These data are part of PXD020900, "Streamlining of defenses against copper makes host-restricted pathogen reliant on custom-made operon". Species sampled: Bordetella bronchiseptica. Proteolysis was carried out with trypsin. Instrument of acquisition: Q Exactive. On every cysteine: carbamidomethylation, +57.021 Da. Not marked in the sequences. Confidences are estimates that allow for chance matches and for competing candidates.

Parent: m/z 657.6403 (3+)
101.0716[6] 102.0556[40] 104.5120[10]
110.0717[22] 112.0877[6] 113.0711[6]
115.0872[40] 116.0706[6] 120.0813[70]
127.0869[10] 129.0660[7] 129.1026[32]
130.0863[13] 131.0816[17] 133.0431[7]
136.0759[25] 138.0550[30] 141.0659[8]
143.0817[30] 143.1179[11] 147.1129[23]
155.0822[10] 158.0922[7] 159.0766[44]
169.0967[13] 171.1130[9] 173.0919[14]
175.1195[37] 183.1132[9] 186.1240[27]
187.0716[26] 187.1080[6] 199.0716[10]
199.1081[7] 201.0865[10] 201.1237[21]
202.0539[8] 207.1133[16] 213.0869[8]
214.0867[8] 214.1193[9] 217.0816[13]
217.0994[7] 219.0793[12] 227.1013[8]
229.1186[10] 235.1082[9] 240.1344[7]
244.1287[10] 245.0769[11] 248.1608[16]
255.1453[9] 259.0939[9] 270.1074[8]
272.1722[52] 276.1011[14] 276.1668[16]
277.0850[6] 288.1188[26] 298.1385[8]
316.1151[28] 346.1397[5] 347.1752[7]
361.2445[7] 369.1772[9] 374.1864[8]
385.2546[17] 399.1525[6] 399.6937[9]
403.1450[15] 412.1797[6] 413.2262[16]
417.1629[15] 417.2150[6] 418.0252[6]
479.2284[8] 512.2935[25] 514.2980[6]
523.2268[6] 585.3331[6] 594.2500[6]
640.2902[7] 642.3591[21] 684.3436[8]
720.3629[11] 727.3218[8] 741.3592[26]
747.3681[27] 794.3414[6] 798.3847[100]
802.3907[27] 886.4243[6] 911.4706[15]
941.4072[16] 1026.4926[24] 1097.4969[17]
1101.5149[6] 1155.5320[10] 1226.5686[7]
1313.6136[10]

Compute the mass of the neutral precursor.
Neutral mass = 3 × (m/z − 1.00728) = 1969.899 Da.

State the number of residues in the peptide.
20 amino acid residues.

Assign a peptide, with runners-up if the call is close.
- AATGEEVSAEDLGGGDVHTR (prob. 0.99)

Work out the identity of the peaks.
- imm(E), 102.0556
- imm(H), 110.0717
- imm(R-NH3), 112.0877
- a2, 115.0872
- b2, 143.0817
- y1-NH3, 158.0922
- y1, 175.1195
- y3 2+, 207.1133
- b3, 244.1287
- int. TGE-H2O, 270.1074
- y2, 276.1668
- int. TGE, 288.1188
- int. GEE, 316.1151
- y8 2+, 399.6937
- int. SAED, 403.1450
- b5-H2O, 412.1797
- y3, 413.2262
- int. TGEE, 417.1629
- y4, 512.2935
- b7-H2O, 640.2902
- y6, 684.3436
- b8-H2O, 727.3218
- y7, 741.3592
- y8, 798.3847
- y9, 911.4706
- y10, 1026.4926
- y11, 1155.5320
- y12, 1226.5686
- y13, 1313.6136
Probably mixed in: FSEM(+15.99)CGAEIPR, 2+, precursor 656.79. Ions: b2 235.1082, y2 272.1722, y3 385.2546, y4 514.2980, y5 585.3331, y6 642.3591, y7 802.3907